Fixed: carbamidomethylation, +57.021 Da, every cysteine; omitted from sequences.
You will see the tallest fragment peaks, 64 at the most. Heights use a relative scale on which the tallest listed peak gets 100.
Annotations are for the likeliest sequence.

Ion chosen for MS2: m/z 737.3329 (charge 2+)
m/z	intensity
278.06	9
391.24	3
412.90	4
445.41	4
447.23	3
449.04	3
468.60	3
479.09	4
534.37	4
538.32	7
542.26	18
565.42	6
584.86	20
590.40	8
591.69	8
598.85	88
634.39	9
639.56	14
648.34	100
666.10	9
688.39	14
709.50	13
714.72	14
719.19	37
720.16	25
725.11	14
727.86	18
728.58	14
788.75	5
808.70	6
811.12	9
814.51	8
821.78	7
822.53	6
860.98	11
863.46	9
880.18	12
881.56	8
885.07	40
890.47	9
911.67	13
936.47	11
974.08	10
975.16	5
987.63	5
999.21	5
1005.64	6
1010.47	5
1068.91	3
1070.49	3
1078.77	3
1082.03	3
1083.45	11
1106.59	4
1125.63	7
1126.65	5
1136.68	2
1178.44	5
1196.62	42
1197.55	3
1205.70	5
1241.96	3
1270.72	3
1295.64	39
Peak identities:
648.34  b11²⁺
598.85  b10²⁺
1196.62  b10
1295.64  b11
542.26  b9²⁺
728.58  prec-H2O²⁺
1083.45  b9
936.47  y7 or b8
634.39  y5-H2O
278.06  y2
391.24  y3
1197.55  b10 M+1
Likeliest peptide: DLDGHHFNFLVC [high, 99%]
Modifications: only the fixed ones
Calculated mass: 1472.6507 Da
Share of listed intensity explained: 43%
Bond coverage: 3 of 11
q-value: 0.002
Protein: Glyoxalase family protein (NWMN_2474, A0A0H3KJ00)
Position in protein: 114-125
Species: Staphylococcus aureus
Precursor neutral mass: 1472.651 Da

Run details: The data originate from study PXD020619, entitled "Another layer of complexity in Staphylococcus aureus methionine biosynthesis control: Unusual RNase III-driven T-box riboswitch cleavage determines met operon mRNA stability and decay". The sample was taken from Staphylococcus aureus subsp. aureus str. Newman. Sample conditions: strain: Newman; material: cells; medium: chemically defined medium without methionine; treatment: methionine addition after methionine deprivation; dose: 10 mM methionine. The digesting enzyme was trypsin. Fragment m/z values are accurate only to about 0.5.